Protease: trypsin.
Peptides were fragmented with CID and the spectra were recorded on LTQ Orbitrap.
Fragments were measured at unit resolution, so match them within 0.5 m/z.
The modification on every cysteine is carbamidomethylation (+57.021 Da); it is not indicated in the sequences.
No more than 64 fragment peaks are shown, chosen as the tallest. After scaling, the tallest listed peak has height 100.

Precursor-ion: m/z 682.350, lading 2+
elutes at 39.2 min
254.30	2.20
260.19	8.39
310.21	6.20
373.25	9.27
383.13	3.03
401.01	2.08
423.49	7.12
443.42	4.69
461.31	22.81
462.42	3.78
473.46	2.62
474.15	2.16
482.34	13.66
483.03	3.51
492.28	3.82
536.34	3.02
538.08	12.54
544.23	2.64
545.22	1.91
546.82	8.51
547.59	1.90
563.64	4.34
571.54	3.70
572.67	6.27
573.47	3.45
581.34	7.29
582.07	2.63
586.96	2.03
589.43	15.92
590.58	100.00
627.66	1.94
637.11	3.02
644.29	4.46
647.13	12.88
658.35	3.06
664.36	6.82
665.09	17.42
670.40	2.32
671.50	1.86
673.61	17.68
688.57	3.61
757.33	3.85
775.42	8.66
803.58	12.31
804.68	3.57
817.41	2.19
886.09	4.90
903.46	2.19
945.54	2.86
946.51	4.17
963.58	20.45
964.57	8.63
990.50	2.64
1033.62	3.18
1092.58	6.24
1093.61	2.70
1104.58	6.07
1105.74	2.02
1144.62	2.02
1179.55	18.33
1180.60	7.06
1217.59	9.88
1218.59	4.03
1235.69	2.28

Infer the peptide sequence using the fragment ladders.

Given a precursor m/z of 682.350 and a charge of 2+, the neutral mass equals 1362.685 Da.

We read the y series from the C-terminus, starting from water plus a proton (19.018):
y2 260.19: +241.17 = a gap (could be K/Q + L/I, in either order)
y4 461.31: +201.12 = a gap (could be N + S, in either order)
y5 589.43: +128.12 = K/Q
y6 688.57: +99.14 = V
y7 803.58: +115.01 = D
y8 963.58: +160.00 = C(+57.02)
y9 1092.58: +129.00 = E
y10 1179.55: +86.97 = S
Last y -> MH+ (whole peptide): 184.14 = a gap (could be A + L/I, or P + S, in either order)

b ladder as read from the N-terminus, with a proton (1.007) as the base:
b(n) 775.42: +774.41 = unidentified residues
b(n) 903.46: +128.04 = K/Q
b(n) 990.50: +87.04 = S
b(n) 1104.58: +114.08 = N
b(n) 1217.59: +113.01 = L/I
MH+ less water exceeds the last b ion by 128.09, corresponding to K/Q

Reading, N- to C-terminus: [184.14]SECDV(K/Q)SNL(K/Q) (unresolved stretches are given as masses). Read L as L or I.

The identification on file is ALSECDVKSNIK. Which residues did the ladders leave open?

184.14 = AL (calculated 184.121)
Whole peptide: calculated 1362.681 Da, measured 1362.685.

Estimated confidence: almost certain, 99%
Annotation: y10^2 at 590.58 | y4 at 461.31 | y8 at 963.58 | y10 at 1179.55 | prec-H2O^2 at 673.61 | y5 at 589.43 | y8^2 at 482.34 | y11^2 at 647.13 | y9-H2O^2 at 538.08 | y7 at 803.58 | b11 at 1217.59 | a4 at 373.25 | b7 at 775.42 | y8 isotope at 964.57 | y9^2 at 546.82 | y2 at 260.19 | y10 isotope at 1180.60 | y9 at 1092.58 | b10 at 1104.58 | y8-NH3 at 946.51 | b11 isotope at 1218.59 | b7-H2O at 757.33 | y4 isotope at 462.42 | y6 at 688.57 | y7 isotope at 804.68 | b6-H2O at 658.35 | y8-H2O at 945.54 | y9 isotope at 1093.61 | b9 at 990.50 | y6-H2O at 670.40 | b3-H2O at 254.30 | b8 at 903.46 | b10 isotope at 1105.74